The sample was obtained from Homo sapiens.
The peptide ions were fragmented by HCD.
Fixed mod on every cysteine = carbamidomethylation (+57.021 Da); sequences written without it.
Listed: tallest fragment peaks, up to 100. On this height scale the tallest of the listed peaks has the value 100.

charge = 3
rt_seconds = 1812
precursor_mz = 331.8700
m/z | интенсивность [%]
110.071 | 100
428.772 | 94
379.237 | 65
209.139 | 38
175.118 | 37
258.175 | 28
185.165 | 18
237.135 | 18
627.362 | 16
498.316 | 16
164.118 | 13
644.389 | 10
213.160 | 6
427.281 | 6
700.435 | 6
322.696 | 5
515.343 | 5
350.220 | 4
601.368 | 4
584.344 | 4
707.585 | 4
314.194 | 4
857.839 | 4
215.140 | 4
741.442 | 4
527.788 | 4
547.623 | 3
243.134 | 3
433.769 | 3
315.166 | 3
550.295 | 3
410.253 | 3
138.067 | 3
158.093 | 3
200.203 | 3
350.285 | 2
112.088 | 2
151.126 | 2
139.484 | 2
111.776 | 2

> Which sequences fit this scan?
1) HVIEALRR, very high

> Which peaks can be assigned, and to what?
110.071 (immonium H); 428.772 (y7++); 379.237 (y6++); 209.139 (a2+); 175.118 (y1+); 258.175 (y4++); 185.165 (internal VI-CO); 237.135 (b2+); 627.362 (y5-NH3+); 498.316 (y4-NH3+); 644.389 (y5+); 213.160 (internal VI); 427.281 (y3-NH3+); 322.696 (y5++); 515.343 (y4+); 350.220 (b3+); 314.194 (y2-NH3+); 215.140 (internal IE-CO); 243.134 (internal IE); 550.295 (b5+); 410.253 (b7++); 158.093 (y1-NH3+); 112.088 (immonium R-NH3)

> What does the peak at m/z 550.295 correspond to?
That's b5+ at m/z 550.295, in other words the first 5 residues (HVIEA), charge 1+.

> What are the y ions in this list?
y1, y4, y5, y6 and y7.